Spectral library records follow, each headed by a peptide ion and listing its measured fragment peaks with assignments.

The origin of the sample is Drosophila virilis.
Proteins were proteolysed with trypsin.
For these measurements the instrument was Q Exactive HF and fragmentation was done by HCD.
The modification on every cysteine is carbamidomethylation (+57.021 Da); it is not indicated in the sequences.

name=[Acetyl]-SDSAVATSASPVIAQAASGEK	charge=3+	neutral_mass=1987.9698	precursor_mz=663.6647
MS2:
143.118 ... 4 int. AV-CO / 148.757 ... 3 / 159.077 ... 6 int. SA / 169.134 ... 21 int. PV-CO / 171.076 ... 5 int. TS-H2O / 171.113 ... 7 int. AV
178.054 ... 15 / 185.056 ... 16 / 187.024 ... 3 / 189.089 ... 3 int. TS / 197.129 ... 18 int. PV / 205.036 ... 16
210.026 ... 16 / 212.041 ... 4 / 227.067 ... 20 b2-H2O / 228.099 ... 4 / 236.424 ... 3 / 242.114 ... 15
256.092 ... 5 / 273.778 ... 3 / 284.160 ... 4 int. SPV / 296.087 ... 6 / 303.404 ... 11 / 303.446 ... 36
304.114 ... 5 a3 / 310.213 ... 4 int. PVI / 313.151 ... 6 / 314.098 ... 93 b3-H2O / 332.109 ... 18 b3 / 333.175 ... 3 y3
347.154 ... 4 int. TSAS / 382.172 ... 11 / 385.136 ... 100 b4-H2O / 385.190 ... 4 / 387.936 ... 3 / 400.182 ... 5
403.147 ... 66 b4 / 420.208 ... 18 y4 / 491.245 ... 22 y5 / 499.245 ... 4 / 502.213 ... 28 b5 / 502.411 ... 3
535.799 ... 19 y11^2+ / 544.335 ... 7 / 562.283 ... 25 y6 / 573.253 ... 7 b6 / 651.379 ... 5 / 655.323 ... 3
672.331 ... 4 y7-H2O / 673.319 ... 5 y7-NH3 / 674.305 ... 4 b7 / 690.344 ... 20 y7 / 761.380 ... 69 y8 / 766.716 ... 3
874.465 ... 55 y9 / 973.531 ... 15 y10 / 1070.585 ... 73 y11 / 1157.613 ... 27 y12 / 1228.650 ... 6 y13 / 1315.688 ... 4 y14
1388.747 ... 4
Certainty: high

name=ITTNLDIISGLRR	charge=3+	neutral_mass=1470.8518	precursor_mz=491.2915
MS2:
129.103 ... 2 / 130.087 ... 2 / 134.993 ... 5 / 142.123 ... 19 / 144.047 ... 9 / 152.107 ... 3
153.003 ... 3 / 160.043 ... 3 / 169.134 ... 2 / 171.030 ... 2 / 175.120 ... 18 y1 / 176.019 ... 5
178.053 ... 23 / 185.092 ... 2 int. TT-H2O / 187.144 ... 28 a2 / 193.000 ... 2 / 194.030 ... 3 / 197.128 ... 8 b2-H2O
203.103 ... 2 int. TT / 210.025 ... 14 / 215.140 ... 16 b2 / 216.098 ... 12 int. TN / 223.083 ... 6 / 262.039 ... 6
298.173 ... 2 b3-H2O / 303.411 ... 8 / 303.455 ... 6 / 351.223 ... 3 y6^2+ / 407.766 ... 54 y7^2+ / 435.917 ... 2
436.249 ... 3 / 441.589 ... 19 / 444.210 ... 3 int. TNLD / 465.279 ... 17 y8^2+ / 484.298 ... 3 y4-NH3 / 501.321 ... 2 y4
521.823 ... 18 y9^2+ / 570.335 ... 8 y10-NH3^2+ / 571.327 ... 11 y5-NH3 / 578.845 ... 26 y10^2+ / 584.322 ... 3 / 588.357 ... 7 y5
607.355 ... 2 / 615.197 ... 2 / 620.362 ... 3 y11-H2O^2+ / 620.857 ... 7 y11-NH3^2+ / 629.368 ... 100 y11^2+ / 648.869 ... 2
649.370 ... 2 b12^2+ / 657.880 ... 8 / 661.880 ... 16 / 670.882 ... 6 y12-H2O^2+ / 671.383 ... 9 y12-NH3^2+ / 679.892 ... 89 y12^2+
684.414 ... 7 y6-NH3 / 684.886 ... 3 / 685.390 ... 8 / 701.447 ... 5 y6 / 797.494 ... 2 y7-NH3 / 814.526 ... 2 y7
912.525 ... 6 y8-NH3 / 930.541 ... 3 / 1025.612 ... 2 y9-NH3 / 1101.610 ... 2
Certainty: high

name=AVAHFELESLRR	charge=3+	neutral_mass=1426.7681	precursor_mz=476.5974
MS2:
99.027 ... 2 / 110.064 ... 2 / 110.072 ... 34 imm. H / 112.088 ... 2 imm. R-NH3 / 115.022 ... 4 / 118.999 ... 4
120.081 ... 5 imm. F / 134.994 ... 4 / 136.087 ... 5 / 143.105 ... 2 / 143.118 ... 72 a2 / 144.049 ... 20
146.064 ... 5 / 160.043 ... 10 / 166.062 ... 5 / 171.113 ... 25 b2 / 175.120 ... 24 y1 / 176.020 ... 4
178.054 ... 35 / 181.109 ... 11 int. AH-CO / 192.077 ... 8 / 194.031 ... 10 / 209.104 ... 32 int. AH / 210.026 ... 100
212.022 ... 2 / 249.123 ... 6 int. FE-CO / 257.140 ... 5 int. HF-CO / 266.172 ... 15 y4^2+ / 277.119 ... 4 int. FE / 284.684 ... 2
285.135 ... 6 int. HF / 296.045 ... 5 / 303.430 ... 15 / 351.215 ... 5 / 356.172 ... 6 int. AHF / 387.235 ... 13 y6^2+
396.217 ... 50 y9^3+ / 408.217 ... 4 / 419.896 ... 22 y10^3+ / 442.754 ... 2 y7-H2O^2+ / 451.758 ... 15 y7^2+ / 452.921 ... 8 y11^3+
485.217 ... 4 int. AHFE / 514.313 ... 7 y4-NH3 / 525.292 ... 79 y8^2+ / 531.336 ... 4 y4 / 585.310 ... 5 y9-NH3^2+ / 593.822 ... 39 y9^2+
611.820 ... 2 / 620.835 ... 8 / 621.324 ... 4 / 629.220 ... 2 / 629.341 ... 94 y10^2+ / 643.354 ... 4 y5-NH3
660.381 ... 2 y5 / 678.867 ... 7 / 756.440 ... 5 y6-NH3 / 773.467 ... 2 y6 / 875.460 ... 2 / 885.481 ... 5 y7-NH3
893.468 ... 2 / 1032.548 ... 7 y8-NH3 / 1049.581 ... 6 y8 / 1083.556 ... 2
Certainty: high

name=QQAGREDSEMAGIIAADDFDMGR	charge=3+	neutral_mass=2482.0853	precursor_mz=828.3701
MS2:
175.120 ... 6 y1 / 178.054 ... 13 / 210.025 ... 8 / 217.875 ... 9 / 303.441 ... 36 / 336.769 ... 6
363.181 ... 40 y3 / 408.359 ... 5 / 478.215 ... 6 y4 / 492.701 ... 6 b9-NH3^2+ / 501.218 ... 8 b9^2+ / 566.741 ... 7 b10^2+
593.248 ... 11 b11-H2O^2+ / 593.751 ... 11 b11-NH3^2+ / 621.767 ... 43 b12-H2O^2+ / 625.277 ... 25 y5 / 630.767 ... 39 b12^2+ / 673.302 ... 7
678.303 ... 8 b13-H2O^2+ / 740.301 ... 29 y6 / 824.469 ... 8 / 855.334 ... 38 y7 / 926.364 ... 64 y8 / 984.405 ... 23 b9-NH3
997.411 ... 100 y9 / 999.397 ... 8 / 1001.423 ... 7 b9 / 1110.498 ... 59 y10 / 1115.462 ... 6 b10-NH3 / 1243.506 ... 21 b12-NH3
1260.526 ... 35 b12 / 1280.593 ... 7 y12 / 1373.618 ... 10 b13 / 2121.185 ... 7 / 2277.629 ... 7
Certainty: high